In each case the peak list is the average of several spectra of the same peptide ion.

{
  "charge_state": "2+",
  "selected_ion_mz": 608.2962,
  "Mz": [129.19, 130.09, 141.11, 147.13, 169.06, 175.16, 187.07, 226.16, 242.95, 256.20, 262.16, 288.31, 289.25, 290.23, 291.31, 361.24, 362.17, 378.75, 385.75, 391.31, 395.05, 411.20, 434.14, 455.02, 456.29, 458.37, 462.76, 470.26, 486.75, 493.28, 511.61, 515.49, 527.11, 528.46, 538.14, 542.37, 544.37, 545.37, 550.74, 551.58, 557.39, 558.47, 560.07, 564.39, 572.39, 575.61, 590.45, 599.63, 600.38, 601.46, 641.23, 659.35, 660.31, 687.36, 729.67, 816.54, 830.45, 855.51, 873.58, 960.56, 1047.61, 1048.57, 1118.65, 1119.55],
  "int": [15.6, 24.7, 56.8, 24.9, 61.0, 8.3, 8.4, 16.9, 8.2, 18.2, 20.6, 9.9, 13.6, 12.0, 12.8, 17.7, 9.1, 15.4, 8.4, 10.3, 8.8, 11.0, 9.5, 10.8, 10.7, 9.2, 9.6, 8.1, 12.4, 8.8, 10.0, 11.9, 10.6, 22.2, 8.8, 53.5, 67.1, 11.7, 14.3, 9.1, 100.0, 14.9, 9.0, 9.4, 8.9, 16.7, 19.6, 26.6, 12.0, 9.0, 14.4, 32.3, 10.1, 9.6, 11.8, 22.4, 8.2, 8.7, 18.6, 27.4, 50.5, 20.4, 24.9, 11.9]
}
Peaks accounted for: 129.19 is y1-H2O, 141.11 is a2, 147.13 is y1, 169.06 is b2, 256.20 is b3, 262.16 is y2, 361.24 is y3, 544.37 is b7, 545.37 is b7 M+1, 557.39 is y5, 558.47 is y5 M+1, 560.07 is y12++, 599.63 is parent-H2O++, 659.35 is b8, 660.31 is b8 M+1, 816.54 is y8, 855.51 is b10, 873.58 is y9, 960.56 is y10, 1047.61 is y11, 1048.57 is y11 M+1, 1118.65 is y12, 1119.55 is y12 M+1
First choice: PASSGSGDPVVDK - very strong
Modifications: none
Intensity explained: 56%
Stretches of unproven order: S6-G7, P9-V10

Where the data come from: Taxon: Zea mays. MS2 fragmentation method: HCD. MS2 resolution: low (0.5 m/z tolerance).